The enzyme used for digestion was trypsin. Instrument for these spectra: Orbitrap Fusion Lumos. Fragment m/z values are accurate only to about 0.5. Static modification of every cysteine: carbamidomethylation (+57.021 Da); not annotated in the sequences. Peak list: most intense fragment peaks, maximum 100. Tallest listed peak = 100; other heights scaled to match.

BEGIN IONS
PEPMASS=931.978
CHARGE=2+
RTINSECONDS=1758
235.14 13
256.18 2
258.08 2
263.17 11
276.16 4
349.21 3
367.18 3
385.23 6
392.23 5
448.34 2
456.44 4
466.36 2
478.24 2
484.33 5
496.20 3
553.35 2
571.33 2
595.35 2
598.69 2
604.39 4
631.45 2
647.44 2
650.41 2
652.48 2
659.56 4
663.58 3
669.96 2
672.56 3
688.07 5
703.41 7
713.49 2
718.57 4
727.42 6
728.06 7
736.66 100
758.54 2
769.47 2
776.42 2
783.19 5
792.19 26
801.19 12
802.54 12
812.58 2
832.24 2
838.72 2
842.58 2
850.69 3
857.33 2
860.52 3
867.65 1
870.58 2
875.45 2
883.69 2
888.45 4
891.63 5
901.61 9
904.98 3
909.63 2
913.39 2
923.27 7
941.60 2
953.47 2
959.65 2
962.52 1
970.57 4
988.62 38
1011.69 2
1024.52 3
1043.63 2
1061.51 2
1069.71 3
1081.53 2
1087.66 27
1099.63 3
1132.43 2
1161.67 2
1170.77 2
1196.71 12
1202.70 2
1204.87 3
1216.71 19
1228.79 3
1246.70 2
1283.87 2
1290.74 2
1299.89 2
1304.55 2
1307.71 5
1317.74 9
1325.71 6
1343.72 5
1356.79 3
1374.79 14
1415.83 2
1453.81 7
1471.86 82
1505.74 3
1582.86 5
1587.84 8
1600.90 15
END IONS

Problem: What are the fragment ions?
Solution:
mz,ion
276.16,y2+ +EK
604.39,y5+ +RGD
703.41,y6+ +V
802.54,y7+ +V
901.61,y8+ +V
988.62,y9+ +S
1087.66,y10+ +V
1216.71,y11+ +E
1317.74,y12+ +T
659.56,y12++
1374.79,y13+ +G
688.07,y13++
1471.86,y14+ +P
736.66,y14++
1600.90,y15+ +E
801.19,y15++
263.17,b2+ +YV
392.23,b3+ +E
776.42,b7+
875.45,b8+ +V
962.52,b9+ +S
1415.83,b13+
1587.84,b15+ +GD
970.57,y9-H2O+
1069.71,y10-H2O+
1356.79,y13-H2O+
1453.81,y14-H2O+
1582.86,y15-H2O+
792.19,y15-H2O++
235.14,a2+

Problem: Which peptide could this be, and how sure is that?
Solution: YVEPGTEVSVVVRGDEK
Chance of being right: 0.99
Other contenders: n/a

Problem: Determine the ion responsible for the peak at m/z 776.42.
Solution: The identity of the m/z 776.42 peak is b7+: the first 7 residues (YVEPGTE), charge 1+.

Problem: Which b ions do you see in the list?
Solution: b2, b3, b7, b8, b9, b13 and b15.